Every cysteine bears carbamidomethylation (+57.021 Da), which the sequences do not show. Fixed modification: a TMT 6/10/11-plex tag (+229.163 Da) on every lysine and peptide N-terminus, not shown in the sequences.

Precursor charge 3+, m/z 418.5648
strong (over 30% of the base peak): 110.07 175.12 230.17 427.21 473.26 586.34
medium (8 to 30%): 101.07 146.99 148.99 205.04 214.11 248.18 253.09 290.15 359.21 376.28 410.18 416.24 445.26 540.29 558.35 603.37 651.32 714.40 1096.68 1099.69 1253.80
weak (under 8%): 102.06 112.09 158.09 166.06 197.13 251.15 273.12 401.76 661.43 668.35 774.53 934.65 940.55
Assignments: 175.12 = y(1) +R, 290.15 = y(2) +D, 427.21 = y(3) +H, 214.11 = y(3)^2, 540.29 = y(4) +I, 668.35 = y(5) +Q, 359.21 = b(1) +E, 416.24 = b(2) +G, 473.26 = b(3) +G, 586.34 = b(4) +L, 714.40 = b(5) +Q, 158.09 = y(1)-17, 273.12 = y(2)-17, 410.18 = y(3)-17, 651.32 = y(5)-17, 445.26 = a(3), 558.35 = a(4), 251.15 = int IH, 253.09 = int HD, 101.07 = Imm-Q, 102.06 = Imm-E, 110.07 = Imm-H, 112.09 = Imm-R-17, 230.17 = intact tag
Candidates:
- EGGLQIHDR, 0.99
Chemical formula: C50[13C]4H89N16[15N]O17 | Error: -0.1 ppm | Matched intensity: 79% | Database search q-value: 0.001

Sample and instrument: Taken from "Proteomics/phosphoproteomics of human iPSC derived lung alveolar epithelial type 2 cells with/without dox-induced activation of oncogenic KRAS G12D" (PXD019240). Sample: Homo sapiens. The digesting enzyme was trypsin. Instrument = Q Exactive HF-X. Fragment peaks have been charge-reduced to 1+ wherever their charge could be determined.